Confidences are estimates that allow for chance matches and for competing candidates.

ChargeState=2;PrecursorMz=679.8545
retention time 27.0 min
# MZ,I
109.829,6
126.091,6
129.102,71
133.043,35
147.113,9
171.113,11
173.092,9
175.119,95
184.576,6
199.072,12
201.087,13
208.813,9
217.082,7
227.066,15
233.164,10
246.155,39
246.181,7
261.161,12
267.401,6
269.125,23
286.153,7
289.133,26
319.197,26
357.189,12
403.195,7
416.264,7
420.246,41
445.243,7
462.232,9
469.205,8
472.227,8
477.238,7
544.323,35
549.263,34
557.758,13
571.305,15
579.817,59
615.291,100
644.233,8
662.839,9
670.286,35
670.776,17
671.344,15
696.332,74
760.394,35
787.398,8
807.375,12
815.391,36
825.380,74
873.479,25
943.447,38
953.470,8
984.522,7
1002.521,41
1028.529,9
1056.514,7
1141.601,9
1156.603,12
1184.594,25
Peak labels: y(1) +R (175.119); y(3) +IQ (416.264); y(4) +Q (544.323); y(6) +SE (760.394); y(7) +L (873.479); y(8) +E (1002.521); y(9) 2+ +R (579.817); b(2) +AE (201.087); b(3) +R (357.189); b(7) (815.391); b(8) +Q (943.447); b(8) 2+ (472.227); b(10) +IQ (1184.594); y(2)-NH3 (286.153); y(8)-H2O (984.522); y(9)-NH3 (1141.601); y(9)-NH3 2+ (571.305); b(4)-NH3 (469.205); a(2) (173.092); a(7) (787.398); a(10) (1156.603); precursor-NH3 2+ (671.344)
Match: AERELSEQIQR (secure, 99%)
Molecular formula: C55H95N19O21 | Cleavages seen: 7 of 10 | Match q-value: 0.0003 | Taxon: Homo sapiens | Order taken from the database: A1-E2, S6-E7, I9-Q10

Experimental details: Organism: Homo sapiens. Recorded for this sample: run type: fraction series; material: kidney cortex biopsy, pooled; fraction: gel slice 10. Digestion was done with trypsin. Spectrometer: Q Exactive HF.